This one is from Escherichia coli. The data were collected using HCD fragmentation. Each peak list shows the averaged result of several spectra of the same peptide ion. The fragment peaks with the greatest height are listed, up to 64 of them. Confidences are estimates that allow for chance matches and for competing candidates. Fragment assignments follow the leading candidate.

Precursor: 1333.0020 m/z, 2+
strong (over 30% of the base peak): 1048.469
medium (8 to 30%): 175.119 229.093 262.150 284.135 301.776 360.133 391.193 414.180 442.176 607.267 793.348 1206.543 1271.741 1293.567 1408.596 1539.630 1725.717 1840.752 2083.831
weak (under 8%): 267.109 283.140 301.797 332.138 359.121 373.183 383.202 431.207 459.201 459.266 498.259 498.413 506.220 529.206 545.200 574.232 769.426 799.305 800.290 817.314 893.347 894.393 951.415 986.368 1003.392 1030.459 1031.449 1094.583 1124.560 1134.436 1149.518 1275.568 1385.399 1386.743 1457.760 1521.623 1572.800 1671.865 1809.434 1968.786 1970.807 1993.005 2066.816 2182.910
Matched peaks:
- y1+ +R, 175.119
- y2+ +S, 262.150
- y3+ +E, 391.193
- y4+ +D, 506.220
- y5+ +T, 607.267
- y6+ +W, 793.348
- y7+ +T, 894.393
- y8+ +G, 951.415
- y9+ +P, 1048.469
- b3+ +GGN, 229.093
- b4+ +M, 360.133
- b5+ +V, 459.201
- b6+ +D, 574.232
- b8+ +QD, 817.314
- b9+ +W, 1003.392
- b10+ +M, 1134.436
- y3-H2O+, 373.183
- y9-H2O+, 1030.459
- y9-NH3+, 1031.449
- b5-NH3+, 442.176
- b8-H2O+, 799.305
- b8-NH3+, 800.290
- b9-NH3+, 986.368
- a4+, 332.138
- a5+, 431.207
- internal DQD, 359.121
- internal DQDW, 545.200
Hits: {"GGNMVDQDWMDS[+79.9663]SNPGTWTDESR": "65%", "GGNMVDQDWMDSS[+79.9663]NPGTWTDESR": "30%"}
Localization is not certain.